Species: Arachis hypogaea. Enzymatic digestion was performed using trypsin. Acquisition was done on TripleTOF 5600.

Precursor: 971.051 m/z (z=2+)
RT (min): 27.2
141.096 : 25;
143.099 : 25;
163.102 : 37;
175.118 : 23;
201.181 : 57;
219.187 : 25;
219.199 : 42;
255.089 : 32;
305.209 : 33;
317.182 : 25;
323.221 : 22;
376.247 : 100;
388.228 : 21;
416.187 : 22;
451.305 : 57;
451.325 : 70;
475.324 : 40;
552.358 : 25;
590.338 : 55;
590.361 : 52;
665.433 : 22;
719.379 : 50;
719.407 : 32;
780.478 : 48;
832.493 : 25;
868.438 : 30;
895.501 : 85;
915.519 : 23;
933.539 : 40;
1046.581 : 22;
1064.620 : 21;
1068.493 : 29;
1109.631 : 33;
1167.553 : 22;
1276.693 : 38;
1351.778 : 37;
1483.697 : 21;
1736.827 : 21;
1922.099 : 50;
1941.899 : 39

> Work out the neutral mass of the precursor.
A neutral mass of 1940.087 Da follows from (m/z − 1.00728) × 2.

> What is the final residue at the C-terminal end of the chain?
Lysine, K.

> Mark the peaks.
451.325 (y1 +K[iTRAQ8plex]), 552.358 (y2 +T), 780.478 (y4 +DI), 895.501 (y5 +N[Deamidated]), 1109.631 (y7 +TL), 1351.778 (y9 +EI), 376.247 (b1 +[iTRAQ8plex]-A), 475.324 (b2 +V), 590.338 (b3 +D), 719.379 (b4 +E), 915.519 (b6-H2O), 305.209 (tag ion)

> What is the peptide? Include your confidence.
1. [iTRAQ8plex]-AVDEITLN[Deamidated]DITK[iTRAQ8plex], 99%

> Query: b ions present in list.
b1, b2, b3 and b4.

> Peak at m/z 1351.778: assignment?
You are looking at y9 at m/z 1351.778, which corresponds to the last 9 residues (EITLNDITK), charge 1+.

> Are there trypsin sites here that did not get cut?
No missed cleavages.